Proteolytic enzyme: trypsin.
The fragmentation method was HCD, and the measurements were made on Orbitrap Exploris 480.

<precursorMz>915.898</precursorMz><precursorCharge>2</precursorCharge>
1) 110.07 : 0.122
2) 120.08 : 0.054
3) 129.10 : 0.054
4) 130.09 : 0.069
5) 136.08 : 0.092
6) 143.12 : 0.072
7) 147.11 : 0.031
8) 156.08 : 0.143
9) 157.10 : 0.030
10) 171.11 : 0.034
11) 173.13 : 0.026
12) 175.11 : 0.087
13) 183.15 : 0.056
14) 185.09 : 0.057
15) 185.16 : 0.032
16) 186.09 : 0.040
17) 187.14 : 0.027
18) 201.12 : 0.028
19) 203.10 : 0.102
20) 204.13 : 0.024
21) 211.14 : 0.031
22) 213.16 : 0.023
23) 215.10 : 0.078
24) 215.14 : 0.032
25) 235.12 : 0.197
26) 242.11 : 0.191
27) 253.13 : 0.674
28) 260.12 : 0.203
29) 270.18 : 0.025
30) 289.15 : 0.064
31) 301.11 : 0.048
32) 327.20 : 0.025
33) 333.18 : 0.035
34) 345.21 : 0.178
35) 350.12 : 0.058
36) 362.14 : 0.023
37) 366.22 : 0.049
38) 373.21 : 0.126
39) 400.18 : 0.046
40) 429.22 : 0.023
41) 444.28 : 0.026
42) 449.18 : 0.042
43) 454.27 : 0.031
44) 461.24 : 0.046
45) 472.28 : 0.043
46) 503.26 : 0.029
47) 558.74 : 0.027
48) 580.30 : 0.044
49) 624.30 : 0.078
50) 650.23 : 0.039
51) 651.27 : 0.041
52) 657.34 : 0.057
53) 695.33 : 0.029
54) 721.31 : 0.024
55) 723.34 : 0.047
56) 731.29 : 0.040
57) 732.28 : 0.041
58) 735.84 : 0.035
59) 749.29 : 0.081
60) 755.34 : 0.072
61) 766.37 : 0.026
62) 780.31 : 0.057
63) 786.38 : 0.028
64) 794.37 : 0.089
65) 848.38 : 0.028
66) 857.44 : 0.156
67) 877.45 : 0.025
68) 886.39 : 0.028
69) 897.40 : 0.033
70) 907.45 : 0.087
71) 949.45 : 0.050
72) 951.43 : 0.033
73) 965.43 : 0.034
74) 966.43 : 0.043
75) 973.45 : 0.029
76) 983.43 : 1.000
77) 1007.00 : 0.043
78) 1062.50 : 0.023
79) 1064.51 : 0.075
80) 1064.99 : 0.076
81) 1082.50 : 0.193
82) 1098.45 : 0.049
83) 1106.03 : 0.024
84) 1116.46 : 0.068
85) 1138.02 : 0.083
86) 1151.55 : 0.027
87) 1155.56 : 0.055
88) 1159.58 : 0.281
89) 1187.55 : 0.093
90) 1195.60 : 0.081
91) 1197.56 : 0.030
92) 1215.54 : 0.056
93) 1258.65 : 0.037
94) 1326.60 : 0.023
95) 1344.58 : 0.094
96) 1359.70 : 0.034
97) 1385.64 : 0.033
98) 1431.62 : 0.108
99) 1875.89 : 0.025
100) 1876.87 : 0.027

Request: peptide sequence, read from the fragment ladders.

Precursor m/z 915.898 at 2+ works out to 1829.781 Da neutral mass.

y-ion series, C-terminus onward, starting at 19.018 (water plus a proton):
y1 147.11: +128.09 = K
y2 204.13: +57.02 = G
y3 333.18: +129.05 = E
y4 461.24: +128.06 = Q
y5 624.30: +163.06 = Y
y6 755.34: +131.04 = M
y7 886.39: +131.05 = M
y8 983.43: +97.04 = P
y9 1082.50: +99.07 = V
y10 1195.60: +113.10 = L/I
y12 1431.62: +236.02 = a gap that could be C(+45.99) + S
Step from the last y ion to MH+: 399.17 = residues left unassigned

b ladder (N-terminus first), start = proton (1.007):
b2 215.10: +214.09 = a gap that could be D + V
b4 400.18: +185.08 = a gap that could be A + N, or G + Q
b 749.29: +349.11 = residues left unassigned
b 848.38: +99.09 = V

What the steps support is [214.09][185.08][236.02]LVPMMYQEGK; they leave the rest open. L stands for leucine or isoleucine, which have the same mass.

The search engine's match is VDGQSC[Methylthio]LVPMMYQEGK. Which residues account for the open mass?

214.09: VD, 214.095 by calculation
185.08: GQ, 185.080 by calculation
236.02: SC[Methylthio], 236.029 by calculation
Its calculated mass is 1829.782 Da, and the precursor gives 1829.781.

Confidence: almost certain
Fragment matches:
983.43  y8
1082.50  y9
1431.62  y12
1344.58  y11
136.08  immonium Y
1195.60  y10
749.29  b7
624.30  y5
215.10  b2
755.34  y6
130.09  y1-NH3
350.12  int SC[Methylthio]L
780.31  int PMMYQE
129.10  y1-H2O
301.11  int DGQ
461.24  y4
400.18  b4
732.28  b7-NH3
651.27  int PMMYQ
731.29  b7-H2O
333.18  y3
965.43  y8-H2O
147.11  y1
886.39  y7
848.38  b8
204.13  y2